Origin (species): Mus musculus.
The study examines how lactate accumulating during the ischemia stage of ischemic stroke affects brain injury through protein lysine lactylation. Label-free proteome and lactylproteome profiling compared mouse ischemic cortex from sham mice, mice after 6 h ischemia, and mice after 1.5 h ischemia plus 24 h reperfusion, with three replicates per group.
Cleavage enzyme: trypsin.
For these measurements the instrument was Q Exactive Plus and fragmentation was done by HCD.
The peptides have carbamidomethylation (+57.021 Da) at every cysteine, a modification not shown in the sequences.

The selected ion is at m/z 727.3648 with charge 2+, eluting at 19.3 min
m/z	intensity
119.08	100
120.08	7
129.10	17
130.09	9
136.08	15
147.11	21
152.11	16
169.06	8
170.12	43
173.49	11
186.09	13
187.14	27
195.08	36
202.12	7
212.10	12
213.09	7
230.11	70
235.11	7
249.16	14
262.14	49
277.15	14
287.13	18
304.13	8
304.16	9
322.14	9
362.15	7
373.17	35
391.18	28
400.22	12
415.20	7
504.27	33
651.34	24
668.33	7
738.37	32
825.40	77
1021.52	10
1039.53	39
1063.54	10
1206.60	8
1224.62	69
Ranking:
1) TQGQK(+86.04)SSFLEDK (highly likely)
Modified residues: hydroxyisobutyrylation on K5 | Precursor error: +3.7 ppm | Intensity explained: 68% | Bond coverage: 10 of 11 | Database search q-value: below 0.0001 | Precursor neutral mass: 1452.715 Da
Annotated peaks:
| m/z | ion |
|---|---|
| 120.08 | Imm-F |
| 129.10 | y1-H2O |
| 130.09 | y1-NH3 |
| 147.11 | y1 |
| 186.09 | int QG |
| 202.12 | a2 |
| 212.10 | b2-H2O |
| 213.09 | b2-NH3 |
| 230.11 | b2 |
| 235.11 | int SF |
| 262.14 | y2 |
| 287.13 | b3 |
| 304.13 | int SSF-H2O |
| 322.14 | int SSF |
| 373.17 | y3-H2O |
| 391.18 | y3 |
| 400.22 | int GQK(+86.04) |
| 415.20 | b4 |
| 504.27 | y4 |
| 651.34 | y5 |
| 668.33 | y11-NH3++ |
| 738.37 | y6 |
| 825.40 | y7 |
| 1021.52 | y8-H2O |
| 1039.53 | y8 |
| 1063.54 | b9 |
| 1206.60 | y10-H2O |
| 1224.62 | y10 |